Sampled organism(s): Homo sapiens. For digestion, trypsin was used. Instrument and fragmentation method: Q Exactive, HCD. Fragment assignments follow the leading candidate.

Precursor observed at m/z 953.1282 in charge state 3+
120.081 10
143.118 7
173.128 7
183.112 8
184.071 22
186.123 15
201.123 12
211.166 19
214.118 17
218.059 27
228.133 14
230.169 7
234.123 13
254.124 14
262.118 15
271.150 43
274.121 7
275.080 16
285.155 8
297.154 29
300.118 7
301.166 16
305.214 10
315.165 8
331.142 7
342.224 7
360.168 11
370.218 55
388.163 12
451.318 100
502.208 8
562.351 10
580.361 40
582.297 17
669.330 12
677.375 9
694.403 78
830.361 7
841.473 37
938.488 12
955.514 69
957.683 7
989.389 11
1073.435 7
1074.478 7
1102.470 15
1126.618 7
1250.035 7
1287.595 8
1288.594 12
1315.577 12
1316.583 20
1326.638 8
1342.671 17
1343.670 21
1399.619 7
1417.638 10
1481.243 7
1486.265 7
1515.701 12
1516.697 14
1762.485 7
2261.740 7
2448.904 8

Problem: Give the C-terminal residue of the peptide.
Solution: Lysine, written K.

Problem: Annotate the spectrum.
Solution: 451.318: y1 +K[+304.2071] | 580.361: y2 +E | 694.403: y3 +N | 841.473: y4 +F | 955.514: y5 +N | 1342.671: y9 | 271.150: b2 +NR | 370.218: b3 +V | 582.297: b5 +PD | 669.330: b6 +S | 989.389: b8 +C[+57.0215]C[+57.0215] | 1102.470: b9 +I | 1315.577: b11 +NV | 1515.701: b13 +TV | 562.351: y2-H2O | 677.375: y3-NH3 | 938.488: y5-NH3 | 254.124: b2-NH3 | 342.224: a3 | 1074.478: a9 | 1287.595: a11 | 173.128: int. VT-CO | 183.112: int. VT-H2O | 186.123: int. NV-CO | 201.123: int. VT | 214.118: int. NV | 218.059: int. GC[+57.0215] | 228.133: int. IN | 234.123: int. NF-CO | 262.118: int. NF | 274.121: int. C[+57.0215]I | 275.080: int. GC[+57.0215]G | 285.155: int. GIN | 297.154: int. NVT-H2O | 300.118: int. PDS | 315.165: int. NVT | 331.142: int. C[+57.0215]GI | 388.163: int. C[+57.0215]IN | 120.081: imm(F) | 305.214: intact tag | 1288.594: a11 13C | 1343.670: y9 13C | 1516.697: b13 13C

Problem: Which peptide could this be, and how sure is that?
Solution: NRVPDSC[+57.0215]C[+57.0215]INVTVGC[+57.0215]GINFNEK[+304.2071] (prob. 99%)

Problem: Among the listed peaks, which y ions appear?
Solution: y1, y2, y3, y4, y5 and y9.

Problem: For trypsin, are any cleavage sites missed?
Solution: missed=1; after R2.

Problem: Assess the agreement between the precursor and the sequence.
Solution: m/z calculated: 953.1287. Resulting error: -0.5 ppm.